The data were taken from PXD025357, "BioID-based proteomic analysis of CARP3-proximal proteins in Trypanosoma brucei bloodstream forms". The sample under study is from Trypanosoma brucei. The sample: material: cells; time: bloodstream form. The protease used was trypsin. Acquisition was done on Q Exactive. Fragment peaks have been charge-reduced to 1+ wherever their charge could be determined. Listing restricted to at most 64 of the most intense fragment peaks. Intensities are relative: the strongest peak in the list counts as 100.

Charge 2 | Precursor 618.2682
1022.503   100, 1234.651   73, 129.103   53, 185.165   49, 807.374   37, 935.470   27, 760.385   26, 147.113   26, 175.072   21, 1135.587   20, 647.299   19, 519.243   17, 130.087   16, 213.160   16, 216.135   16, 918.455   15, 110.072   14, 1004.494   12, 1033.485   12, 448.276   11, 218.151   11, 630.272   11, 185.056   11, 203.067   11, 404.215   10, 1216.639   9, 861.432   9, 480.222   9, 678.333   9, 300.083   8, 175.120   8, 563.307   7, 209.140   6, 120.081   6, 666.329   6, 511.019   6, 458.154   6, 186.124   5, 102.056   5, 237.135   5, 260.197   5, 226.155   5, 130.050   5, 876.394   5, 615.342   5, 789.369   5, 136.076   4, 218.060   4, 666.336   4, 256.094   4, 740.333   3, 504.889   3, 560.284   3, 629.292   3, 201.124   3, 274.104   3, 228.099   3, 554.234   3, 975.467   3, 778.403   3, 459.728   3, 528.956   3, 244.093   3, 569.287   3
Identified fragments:
  147.113 y1
  218.151 y2
  404.215 y4
  519.243 y5
  647.299 y6
  760.385 y7
  861.432 y8
  918.455 y9
  459.728 y9²⁺
  1033.485 y10
  203.067 b2
  129.103 y1-H2O
  130.087 y1-NH3
  201.124 y2-NH3
  629.292 y6-H2O
  630.272 y6-NH3
  185.056 b2-H2O
  300.083 b3-H2O
  458.154 b5-H2O
  175.072 a2
  256.094 int DGT-H2O
  274.104 int DGT
  102.056 imm(E)
Putative peptide: DSDGTLQDGEAK (highly likely)
Modifications: none
Calculated monoisotopic mass: 1234.5313 Da
Error: -7.7 ppm
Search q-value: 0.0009
Protein: TRAF3-interacting protein 1 C-terminal domain-containing protein (Tb10.70.7880, Q38CJ3)
Position in protein: 410-421
Species: Trypanosoma brucei
Measured neutral mass: 1234.522 Da